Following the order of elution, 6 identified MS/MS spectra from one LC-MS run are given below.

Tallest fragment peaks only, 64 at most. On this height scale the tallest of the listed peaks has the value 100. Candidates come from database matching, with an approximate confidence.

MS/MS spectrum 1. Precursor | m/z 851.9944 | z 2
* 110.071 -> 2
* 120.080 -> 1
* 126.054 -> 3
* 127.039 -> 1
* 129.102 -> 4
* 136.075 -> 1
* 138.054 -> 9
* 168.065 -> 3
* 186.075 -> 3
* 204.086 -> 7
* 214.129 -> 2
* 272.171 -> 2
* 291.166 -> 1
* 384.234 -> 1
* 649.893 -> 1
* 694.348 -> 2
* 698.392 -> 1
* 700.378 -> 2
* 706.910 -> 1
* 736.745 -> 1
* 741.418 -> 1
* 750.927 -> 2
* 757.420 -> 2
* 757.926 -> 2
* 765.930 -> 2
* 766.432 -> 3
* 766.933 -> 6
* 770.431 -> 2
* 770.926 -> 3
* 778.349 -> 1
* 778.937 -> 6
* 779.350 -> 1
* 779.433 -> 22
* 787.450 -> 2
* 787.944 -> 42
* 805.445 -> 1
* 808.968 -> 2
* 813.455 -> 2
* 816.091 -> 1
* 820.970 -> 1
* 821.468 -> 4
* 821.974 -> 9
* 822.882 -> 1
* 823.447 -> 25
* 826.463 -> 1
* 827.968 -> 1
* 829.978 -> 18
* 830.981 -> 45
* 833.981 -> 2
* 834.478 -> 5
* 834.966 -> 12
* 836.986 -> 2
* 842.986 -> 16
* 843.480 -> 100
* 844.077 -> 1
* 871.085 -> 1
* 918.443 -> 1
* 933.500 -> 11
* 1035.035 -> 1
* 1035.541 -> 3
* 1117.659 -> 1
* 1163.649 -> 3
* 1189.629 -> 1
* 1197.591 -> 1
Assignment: GRIGRLVTRAAFNSGK
Chance of being right: 0.90
Alternatives: none
Ions assigned:
- 120.080: Imm-F
- 129.102: y1-H2O
- 214.129: b2
- 291.166: y3
- 384.234: b4
- 649.893: b12^2
- 694.348: y7
- 698.392: b13-NH3^2
- 706.910: b13^2
- 741.418: b14-H2O^2
- 770.431: b15-NH3^2
- 778.937: b15^2
- 842.986: precursor-H2O^2
- 843.480: precursor-NH3^2
- 1163.649: y11

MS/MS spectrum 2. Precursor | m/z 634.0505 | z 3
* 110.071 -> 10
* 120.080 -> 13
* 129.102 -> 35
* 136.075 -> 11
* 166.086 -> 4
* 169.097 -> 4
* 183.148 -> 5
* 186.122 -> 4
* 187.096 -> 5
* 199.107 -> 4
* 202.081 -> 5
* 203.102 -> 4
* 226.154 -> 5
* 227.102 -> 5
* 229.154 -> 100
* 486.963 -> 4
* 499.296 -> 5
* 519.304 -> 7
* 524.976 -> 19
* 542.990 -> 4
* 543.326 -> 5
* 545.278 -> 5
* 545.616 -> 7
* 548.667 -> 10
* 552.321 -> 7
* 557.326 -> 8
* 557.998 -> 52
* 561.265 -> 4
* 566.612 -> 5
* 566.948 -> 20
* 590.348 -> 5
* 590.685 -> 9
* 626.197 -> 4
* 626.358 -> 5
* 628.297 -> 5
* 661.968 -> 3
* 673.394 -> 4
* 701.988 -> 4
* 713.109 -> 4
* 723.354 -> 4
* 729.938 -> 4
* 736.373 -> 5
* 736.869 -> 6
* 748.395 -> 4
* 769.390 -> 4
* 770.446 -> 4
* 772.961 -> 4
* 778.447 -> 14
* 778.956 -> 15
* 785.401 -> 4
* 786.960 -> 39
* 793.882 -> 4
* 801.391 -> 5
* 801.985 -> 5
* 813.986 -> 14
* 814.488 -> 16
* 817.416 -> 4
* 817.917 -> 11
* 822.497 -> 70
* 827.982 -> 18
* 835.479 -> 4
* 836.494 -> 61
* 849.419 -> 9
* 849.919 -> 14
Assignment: NIRHRRGEKVVINVPI
Chance of being right: 0.90
Alternatives: none
Ions assigned:
- 110.071: Imm-H
- 229.154: y2
- 673.394: b11^2
- 729.938: b12^2
- 778.447: b13-NH3^2
- 786.960: b13^2
- 827.982: b14-NH3^2
- 836.494: b14^2

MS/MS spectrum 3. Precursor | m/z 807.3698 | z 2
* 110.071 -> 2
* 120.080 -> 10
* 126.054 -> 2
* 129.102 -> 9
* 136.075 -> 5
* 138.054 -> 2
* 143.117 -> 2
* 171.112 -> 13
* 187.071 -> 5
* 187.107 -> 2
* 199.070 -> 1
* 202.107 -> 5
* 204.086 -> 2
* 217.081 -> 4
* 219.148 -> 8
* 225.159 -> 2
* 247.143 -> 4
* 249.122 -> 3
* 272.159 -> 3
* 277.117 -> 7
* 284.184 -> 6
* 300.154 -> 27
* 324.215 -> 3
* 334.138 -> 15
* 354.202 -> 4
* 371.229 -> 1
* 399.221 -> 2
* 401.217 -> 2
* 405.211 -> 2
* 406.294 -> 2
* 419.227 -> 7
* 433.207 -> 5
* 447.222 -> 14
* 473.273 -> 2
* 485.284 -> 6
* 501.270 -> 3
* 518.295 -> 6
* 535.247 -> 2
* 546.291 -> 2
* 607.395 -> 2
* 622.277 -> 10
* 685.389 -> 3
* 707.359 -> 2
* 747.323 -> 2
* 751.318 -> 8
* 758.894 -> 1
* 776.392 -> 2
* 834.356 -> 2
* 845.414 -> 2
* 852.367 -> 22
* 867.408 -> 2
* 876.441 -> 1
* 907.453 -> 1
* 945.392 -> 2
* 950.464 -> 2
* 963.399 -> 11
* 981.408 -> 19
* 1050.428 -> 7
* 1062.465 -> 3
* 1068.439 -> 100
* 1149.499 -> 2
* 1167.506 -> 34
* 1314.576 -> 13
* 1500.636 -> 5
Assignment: LGEFVSETESRGSES
Chance of being right: 0.99
Alternatives: none
Ions assigned:
- 120.080: Imm-F
- 143.117: a2
- 171.112: b2
- 187.071: internal GE
- 187.107: internal VS
- 217.081: y2-H2O
- 219.148: internal FV-CO
- 247.143: internal FV
- 249.122: internal EF-CO
- 272.159: a3
- 277.117: internal EF
- 300.154: b3
- 334.138: internal GEF
- 419.227: a4
- 433.207: internal GEFV
- 447.222: b4
- 518.295: a5
- 535.247: y5
- 546.291: b5
- 622.277: y6
- 751.318: y7
- 834.356: y8-H2O
- 852.367: y8
- 963.399: y9-H2O
- 981.408: y9
- 1050.428: y10-H2O
- 1068.439: y10
- 1149.499: y11-H2O
- 1167.506: y11
- 1314.576: y12
- 1500.636: y14

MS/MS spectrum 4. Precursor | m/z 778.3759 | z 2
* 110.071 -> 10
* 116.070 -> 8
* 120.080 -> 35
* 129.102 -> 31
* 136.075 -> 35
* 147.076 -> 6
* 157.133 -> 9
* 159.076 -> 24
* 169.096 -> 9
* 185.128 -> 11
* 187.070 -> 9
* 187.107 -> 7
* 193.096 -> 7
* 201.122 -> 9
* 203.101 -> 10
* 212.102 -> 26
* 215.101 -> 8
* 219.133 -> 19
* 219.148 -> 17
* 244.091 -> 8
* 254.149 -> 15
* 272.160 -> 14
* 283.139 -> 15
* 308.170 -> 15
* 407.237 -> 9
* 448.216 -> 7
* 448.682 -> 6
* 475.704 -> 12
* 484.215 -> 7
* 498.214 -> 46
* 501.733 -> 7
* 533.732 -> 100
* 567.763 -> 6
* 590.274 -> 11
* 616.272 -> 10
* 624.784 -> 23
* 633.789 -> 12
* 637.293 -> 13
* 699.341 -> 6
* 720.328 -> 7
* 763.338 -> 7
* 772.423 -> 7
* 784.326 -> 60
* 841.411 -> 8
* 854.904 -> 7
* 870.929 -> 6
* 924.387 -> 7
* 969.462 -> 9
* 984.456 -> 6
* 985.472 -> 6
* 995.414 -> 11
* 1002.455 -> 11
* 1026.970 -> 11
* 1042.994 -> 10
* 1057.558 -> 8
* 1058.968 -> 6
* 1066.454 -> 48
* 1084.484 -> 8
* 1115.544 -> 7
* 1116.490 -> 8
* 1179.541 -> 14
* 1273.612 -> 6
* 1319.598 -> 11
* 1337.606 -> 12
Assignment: VAHVDDM(ox)PNALSALS
Chance of being right: 0.99
Alternatives: none
Ions assigned:
- 110.071: Imm-H
- 157.133: internal AL-CO
- 159.076: internal SA
- 185.128: internal AL
- 187.107: internal VD-CO
- 201.122: y2-H2O
- 212.102: internal PN
- 215.101: internal VD
- 219.133: y2
- 272.160: y3-H2O
- 283.139: internal PNA
- 308.170: b3
- 407.237: b4
- 498.214: b9^2
- 533.732: b10^2
- 590.274: b11^2
- 624.784: b12-H2O^2
- 633.789: b12^2
- 637.293: b6
- 720.328: y14-NH3^2
- 772.423: y8
- 784.326: b7
- 995.414: b9
- 1002.455: b10-CH4SO
- 1066.454: b10
- 1115.544: b11-CH4SO
- 1179.541: b11
- 1273.612: b13-CH4SO
- 1319.598: b13-H2O
- 1337.606: b13

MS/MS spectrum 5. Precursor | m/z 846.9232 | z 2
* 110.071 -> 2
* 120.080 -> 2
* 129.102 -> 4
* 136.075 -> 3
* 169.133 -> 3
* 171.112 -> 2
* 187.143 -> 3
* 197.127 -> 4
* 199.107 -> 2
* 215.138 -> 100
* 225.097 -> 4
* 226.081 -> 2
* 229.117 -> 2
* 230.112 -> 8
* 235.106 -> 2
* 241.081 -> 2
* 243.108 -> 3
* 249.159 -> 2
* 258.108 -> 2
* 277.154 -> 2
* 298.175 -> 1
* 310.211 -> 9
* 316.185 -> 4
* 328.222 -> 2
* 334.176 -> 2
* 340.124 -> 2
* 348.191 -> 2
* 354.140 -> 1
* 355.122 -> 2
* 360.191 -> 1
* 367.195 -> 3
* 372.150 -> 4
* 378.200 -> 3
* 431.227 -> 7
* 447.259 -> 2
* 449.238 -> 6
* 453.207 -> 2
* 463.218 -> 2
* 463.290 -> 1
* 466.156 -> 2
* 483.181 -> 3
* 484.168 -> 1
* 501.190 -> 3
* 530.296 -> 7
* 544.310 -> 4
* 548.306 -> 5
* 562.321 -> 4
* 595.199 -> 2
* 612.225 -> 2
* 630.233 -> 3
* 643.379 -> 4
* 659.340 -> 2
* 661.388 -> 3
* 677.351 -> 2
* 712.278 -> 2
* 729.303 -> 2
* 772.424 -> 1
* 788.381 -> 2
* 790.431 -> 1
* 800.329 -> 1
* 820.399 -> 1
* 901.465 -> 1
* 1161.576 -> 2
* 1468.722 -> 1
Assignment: ITIYAVEENQESTPV
Chance of being right: 0.99
Alternatives: none
Ions assigned:
- 136.075: Imm-Y
- 171.112: internal AV
- 187.143: a2
- 197.127: b2-H2O
- 199.107: internal TP
- 215.138: b2
- 229.117: internal VE
- 230.112: internal QE-CO
- 235.106: internal YA
- 243.108: internal NQ
- 249.159: internal IY-CO
- 258.108: internal QE
- 277.154: internal IY
- 298.175: y3-H2O
- 310.211: b3-H2O
- 316.185: y3
- 328.222: b3
- 334.176: internal YAV
- 348.191: internal IYA
- 354.140: internal ENQ-H2O
- 360.191: internal TIY-H2O
- 372.150: internal ENQ
- 378.200: internal TIY
- 447.259: internal IYAV
- 449.238: internal TIYA
- 463.218: internal YAVE
- 501.190: internal EENQ
- 544.310: b5-H2O
- 562.321: b5
- 643.379: b6-H2O
- 661.388: b6
- 772.424: b7-H2O
- 790.431: b7
- 901.465: b8-H2O
- 1161.576: b10

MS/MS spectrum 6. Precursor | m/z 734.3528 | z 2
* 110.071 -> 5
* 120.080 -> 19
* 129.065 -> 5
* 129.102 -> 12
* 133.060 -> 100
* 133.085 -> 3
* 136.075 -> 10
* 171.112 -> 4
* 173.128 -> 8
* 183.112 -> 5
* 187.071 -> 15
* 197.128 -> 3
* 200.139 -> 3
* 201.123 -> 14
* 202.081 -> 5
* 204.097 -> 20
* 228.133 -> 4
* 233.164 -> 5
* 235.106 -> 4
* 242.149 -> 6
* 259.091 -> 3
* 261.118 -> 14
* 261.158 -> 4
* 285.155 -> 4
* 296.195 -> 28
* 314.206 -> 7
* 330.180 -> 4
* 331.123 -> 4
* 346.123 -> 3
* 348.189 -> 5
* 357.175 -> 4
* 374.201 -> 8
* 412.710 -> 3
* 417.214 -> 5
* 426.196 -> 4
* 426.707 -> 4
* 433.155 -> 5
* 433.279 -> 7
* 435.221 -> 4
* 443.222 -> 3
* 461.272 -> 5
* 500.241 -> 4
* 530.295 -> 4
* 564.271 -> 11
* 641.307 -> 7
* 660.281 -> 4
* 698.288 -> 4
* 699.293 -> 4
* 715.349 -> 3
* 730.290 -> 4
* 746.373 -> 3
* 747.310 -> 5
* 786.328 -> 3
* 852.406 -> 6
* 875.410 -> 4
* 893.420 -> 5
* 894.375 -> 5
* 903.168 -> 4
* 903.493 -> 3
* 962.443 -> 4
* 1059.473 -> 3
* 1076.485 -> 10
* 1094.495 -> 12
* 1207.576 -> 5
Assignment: LSLFSSEESNLGAN
Chance of being right: 0.99
Alternatives: none
Ions assigned:
- 120.080: Imm-F
- 129.065: internal GA
- 133.060: y1
- 171.112: internal LG
- 173.128: a2
- 183.112: b2-H2O
- 187.071: y2-NH3
- 200.139: internal NL-CO
- 201.123: b2
- 202.081: internal SN
- 204.097: y2
- 228.133: internal NL
- 233.164: internal LF-CO
- 235.106: internal FS
- 242.149: internal LGA
- 259.091: internal EE
- 261.118: y3
- 261.158: internal LF
- 285.155: internal NLG
- 296.195: b3-H2O
- 314.206: b3
- 330.180: internal SLF-H2O
- 331.123: internal ESN
- 346.123: internal SEE
- 348.189: internal SLF
- 357.175: y4-NH3
- 374.201: y4
- 433.155: internal SSEE
- 433.279: a4
- 435.221: internal SLFS
- 461.272: b4
- 530.295: b5-H2O
- 746.373: b7-H2O
- 875.410: b8-H2O
- 893.420: b8
- 962.443: b9-H2O
- 1076.485: b10-H2O
- 1094.495: b10
- 1207.576: b11

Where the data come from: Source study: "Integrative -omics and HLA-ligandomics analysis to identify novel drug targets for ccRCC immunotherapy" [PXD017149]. The material is from Homo sapiens. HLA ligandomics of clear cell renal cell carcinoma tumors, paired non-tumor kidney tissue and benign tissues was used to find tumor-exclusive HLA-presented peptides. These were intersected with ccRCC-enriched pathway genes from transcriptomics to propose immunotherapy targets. Recorded for this sample: material: tumor tissue; clinical group: clear cell renal cell carcinoma; extract: HLA class II peptides (Tü39 and L243 immunoprecipitation). Digestion protocol: none (no protease). Acquisition: HCD on LTQ Orbitrap.